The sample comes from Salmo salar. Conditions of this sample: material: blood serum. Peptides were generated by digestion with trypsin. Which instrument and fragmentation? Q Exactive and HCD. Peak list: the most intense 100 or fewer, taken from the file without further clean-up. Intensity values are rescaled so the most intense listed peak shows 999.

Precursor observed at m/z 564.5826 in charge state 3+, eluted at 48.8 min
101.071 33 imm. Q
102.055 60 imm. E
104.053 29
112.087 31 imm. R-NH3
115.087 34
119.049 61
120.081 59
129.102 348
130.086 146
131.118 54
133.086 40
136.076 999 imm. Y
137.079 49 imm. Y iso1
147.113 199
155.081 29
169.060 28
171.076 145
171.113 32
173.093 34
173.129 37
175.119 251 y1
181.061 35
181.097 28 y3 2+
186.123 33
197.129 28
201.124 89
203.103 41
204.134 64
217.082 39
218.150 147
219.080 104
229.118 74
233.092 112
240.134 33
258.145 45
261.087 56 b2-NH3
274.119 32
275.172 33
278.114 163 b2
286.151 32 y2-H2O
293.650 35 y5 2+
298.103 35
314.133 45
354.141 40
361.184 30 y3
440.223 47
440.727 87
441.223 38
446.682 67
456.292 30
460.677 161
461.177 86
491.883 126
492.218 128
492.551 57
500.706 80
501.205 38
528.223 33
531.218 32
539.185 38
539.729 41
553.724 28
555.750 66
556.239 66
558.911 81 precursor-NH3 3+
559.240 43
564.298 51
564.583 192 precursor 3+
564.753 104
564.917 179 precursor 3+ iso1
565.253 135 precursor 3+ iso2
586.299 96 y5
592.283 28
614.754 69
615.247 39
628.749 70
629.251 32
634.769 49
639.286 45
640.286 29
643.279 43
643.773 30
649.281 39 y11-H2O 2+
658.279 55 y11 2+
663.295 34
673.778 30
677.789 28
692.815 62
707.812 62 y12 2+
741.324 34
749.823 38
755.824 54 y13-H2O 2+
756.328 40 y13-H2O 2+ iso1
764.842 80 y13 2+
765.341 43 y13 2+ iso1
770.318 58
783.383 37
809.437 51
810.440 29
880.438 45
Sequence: YNVNVYEVSPQGER with a calcium ion in place of two protons (+37.947 Da) (unlocalised)
Confidence: good, 90%
Alternative assignments: nothing close
Neutral mass: 1690.726 Da